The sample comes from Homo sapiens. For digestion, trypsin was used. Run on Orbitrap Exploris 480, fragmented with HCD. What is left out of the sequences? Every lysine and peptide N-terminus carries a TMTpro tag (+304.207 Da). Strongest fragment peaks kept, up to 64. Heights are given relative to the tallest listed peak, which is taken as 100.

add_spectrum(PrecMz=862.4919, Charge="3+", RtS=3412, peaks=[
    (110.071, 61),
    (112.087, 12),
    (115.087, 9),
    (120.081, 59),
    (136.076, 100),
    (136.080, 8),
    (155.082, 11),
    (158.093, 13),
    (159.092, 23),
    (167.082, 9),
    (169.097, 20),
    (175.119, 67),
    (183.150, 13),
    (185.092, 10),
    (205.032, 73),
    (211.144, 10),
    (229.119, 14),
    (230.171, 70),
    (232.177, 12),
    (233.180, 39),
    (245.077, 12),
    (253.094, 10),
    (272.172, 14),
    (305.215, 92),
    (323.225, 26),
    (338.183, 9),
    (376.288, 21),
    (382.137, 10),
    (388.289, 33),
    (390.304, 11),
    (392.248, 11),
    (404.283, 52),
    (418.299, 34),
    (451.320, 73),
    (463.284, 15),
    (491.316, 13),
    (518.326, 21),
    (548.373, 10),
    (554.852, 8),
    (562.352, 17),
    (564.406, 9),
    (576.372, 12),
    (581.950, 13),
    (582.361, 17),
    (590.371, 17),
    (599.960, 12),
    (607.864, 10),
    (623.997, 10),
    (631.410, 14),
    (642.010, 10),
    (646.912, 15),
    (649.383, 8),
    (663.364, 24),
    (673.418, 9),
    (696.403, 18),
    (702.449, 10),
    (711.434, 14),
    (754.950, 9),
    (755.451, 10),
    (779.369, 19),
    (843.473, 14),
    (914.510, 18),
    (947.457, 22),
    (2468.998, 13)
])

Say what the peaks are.
451.32 (y1+ +K) | 582.36 (y2+ +M) | 696.40 (y3+ +N) | 843.47 (y4+ +F) | 914.51 (y5+ +A) | 404.28 (b1+ +V) | 491.32 (b2+ +S) | 562.35 (b3+ +A) | 554.85 (b5++ +KN) | 590.37 (b6++ +A) | 646.91 (b7++ +L) | 711.43 (b8++ +E) | 754.95 (b9++ +S) | 376.29 (a1+) | 120.08 (F immonium) | 136.08 (Y immonium) | 305.22 (whole tag) | 755.45 (b9++ isotope)

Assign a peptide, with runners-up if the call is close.
VSAKNALESYAFNMK (secure)

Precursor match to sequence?
The calculated m/z comes out at 862.4908, for an error of +1.3 ppm.

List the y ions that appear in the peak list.
y1, y2, y3, y4 and y5.

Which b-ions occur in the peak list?
b1, b2, b3, b5, b6, b7, b8 and b9.

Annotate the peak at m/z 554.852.
That's b5++ at m/z 554.852, in other words the first 5 residues (VSAKN), charge 2+.